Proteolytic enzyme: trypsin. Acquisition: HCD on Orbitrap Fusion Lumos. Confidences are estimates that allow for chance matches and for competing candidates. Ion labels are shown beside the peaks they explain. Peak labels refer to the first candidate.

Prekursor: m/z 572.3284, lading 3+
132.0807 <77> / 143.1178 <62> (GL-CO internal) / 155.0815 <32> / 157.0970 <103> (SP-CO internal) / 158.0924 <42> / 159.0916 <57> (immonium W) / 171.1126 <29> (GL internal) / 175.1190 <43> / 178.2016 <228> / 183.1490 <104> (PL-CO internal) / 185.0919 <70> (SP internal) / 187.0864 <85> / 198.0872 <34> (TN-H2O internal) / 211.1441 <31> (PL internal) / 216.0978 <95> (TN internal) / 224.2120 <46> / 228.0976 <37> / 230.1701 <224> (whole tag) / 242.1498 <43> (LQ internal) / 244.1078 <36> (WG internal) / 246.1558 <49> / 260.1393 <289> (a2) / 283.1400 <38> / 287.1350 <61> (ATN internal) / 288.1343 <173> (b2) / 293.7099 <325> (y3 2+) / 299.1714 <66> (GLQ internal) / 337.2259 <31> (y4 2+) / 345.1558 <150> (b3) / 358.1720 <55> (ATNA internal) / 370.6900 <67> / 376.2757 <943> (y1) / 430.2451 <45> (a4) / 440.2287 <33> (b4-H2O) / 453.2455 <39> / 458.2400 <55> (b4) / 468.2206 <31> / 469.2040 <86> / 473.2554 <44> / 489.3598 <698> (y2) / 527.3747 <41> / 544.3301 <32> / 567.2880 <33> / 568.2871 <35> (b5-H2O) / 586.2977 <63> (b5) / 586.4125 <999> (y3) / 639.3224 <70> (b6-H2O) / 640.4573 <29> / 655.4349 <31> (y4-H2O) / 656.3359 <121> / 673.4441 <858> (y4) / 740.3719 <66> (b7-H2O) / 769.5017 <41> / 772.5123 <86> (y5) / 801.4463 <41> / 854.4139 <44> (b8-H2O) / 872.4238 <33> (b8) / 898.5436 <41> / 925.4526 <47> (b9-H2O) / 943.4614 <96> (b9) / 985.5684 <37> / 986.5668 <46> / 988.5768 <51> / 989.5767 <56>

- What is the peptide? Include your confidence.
  TWGLQATNAVSPLK(tmt) (0.99)

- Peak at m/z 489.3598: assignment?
  The ion at m/z 489.3598 is y2, corresponding to the last 2 residues (LK), charge 1+.

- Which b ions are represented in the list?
  b2, b3, b4, b5, b8 and b9.